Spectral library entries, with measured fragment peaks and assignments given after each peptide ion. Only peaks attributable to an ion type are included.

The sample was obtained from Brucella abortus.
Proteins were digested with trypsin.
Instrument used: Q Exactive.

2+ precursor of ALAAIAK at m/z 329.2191
586.394	7 <y6>
473.309	65 <y5>
402.272	17 <y4>
331.234	15 <y3>
327.203	9 <b4>
256.167	39 <b3>
218.151	43 <y2>
201.124	12 <y2-NH3>
200.140	10 <y2-H2O>
185.129	32 <b2>
157.134	100 <a2>
147.113	25 <y1>
130.087	12 <y1-NH3>
129.103	25 <y1-H2O>
Estimated confidence: 99%

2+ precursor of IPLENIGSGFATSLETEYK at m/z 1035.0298
1616.754	13 <y15>
1502.750	16 <y14>
1389.649	100 <y13>
1332.636	14 <y12>
1245.595	14 <y11>
1041.508	11 <y9>
978.483	12 <y18++>
970.472	16 <y8>
869.430	11 <y7>
680.404	11 <b6>
669.307	13 <y5>
652.399	12 <a6>
567.314	65 <b5>
550.286	13 <b5-NH3>
540.267	30 <y4>
539.315	8 <a5>
454.229	33 <internal PLEN>
453.272	13 <b4>
340.188	33 <internal PLE>
324.229	9 <b3>
310.175	32 <y2>
183.149	32 <a2>
Estimated confidence: 99%

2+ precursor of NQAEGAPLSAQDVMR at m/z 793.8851
1344.662	28 <y13>
1273.624	23 <y12>
1255.607	3 <y12-H2O>
1144.582	41 <y11>
1087.560	11 <y10>
1016.522	100 <y9>
998.507	1 <y9-H2O>
919.462	3 <y8>
806.385	10 <y7>
719.348	5 <y6>
648.318	1 <y5>
571.248	4 <b6>
554.224	3 <b6-NH3>
553.236	2 <b6-H2O>
520.255	1 <y4>
508.764	4 <y9++>
500.208	2 <b5>
483.186	1 <b5-NH3>
443.190	3 <b4>
426.165	2 <b4-NH3>
405.230	7 <y3>
314.147	17 <b3>
306.161	2 <y2>
297.121	6 <b3-NH3>
258.109	4 <internal AEG>
243.111	36 <b2>
226.083	15 <b2-NH3>
187.074	1 <internal EG>
175.119	4 <y1>
Estimated confidence: 99%

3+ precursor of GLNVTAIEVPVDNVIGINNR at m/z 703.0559
1210.661	45 <y11>
1014.527	17 <y9>
899.509	8 <y8>
897.507	5 <b9>
880.478	5 <b9-NH3>
686.396	100 <y6>
669.377	9 <y6-NH3>
605.837	8 <y11++>
573.310	77 <y5>
556.305	7 <b6>
525.271	22 <internal PVDNV>
516.292	6 <y4>
499.260	5 <y4-NH3>
426.202	15 <internal PVDN>
403.204	8 <y3>
384.225	5 <b4>
312.157	5 <internal PVD>
285.157	24 <b3>
243.134	6 <internal IE>
175.119	6 <y1>
171.114	7 <b2>
143.118	8 <a2>
Estimated confidence: 99%